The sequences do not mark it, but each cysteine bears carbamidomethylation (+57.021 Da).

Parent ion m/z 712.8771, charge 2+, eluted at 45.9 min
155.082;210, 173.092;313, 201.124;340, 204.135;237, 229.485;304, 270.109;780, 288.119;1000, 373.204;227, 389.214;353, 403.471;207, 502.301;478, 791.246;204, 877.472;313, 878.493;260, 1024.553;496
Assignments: 204.135 is y2 +GK, 389.214 is y4 +NA, 502.301 is y5 +L, 877.472 is y8 +DFI, 1024.553 is y9 +F, 173.092 is b2 +AT, 288.119 is b3 +D, 155.082 is b2-H2O, 270.109 is b3-H2O
Match: ATDLFDFILNAGK (secure)
Molecular formula: C66H101N15O20 | Error: +3.4 ppm | Explained intensity: 73% | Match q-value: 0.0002 | Neutral mass: 1423.740 Da

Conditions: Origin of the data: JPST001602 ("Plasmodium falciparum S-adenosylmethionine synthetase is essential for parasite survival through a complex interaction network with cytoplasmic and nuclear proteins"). Sample conditions: organism: Plasmodium falciparum; strain: NF54; extract: streptavidin pull-down of biotinylated proteins; method: nanoLC-MS/MS Orbitrap Exploris 480 DDA positive mode. Proteins were subjected to digestion with trypsin. Ions fragmented via HCD.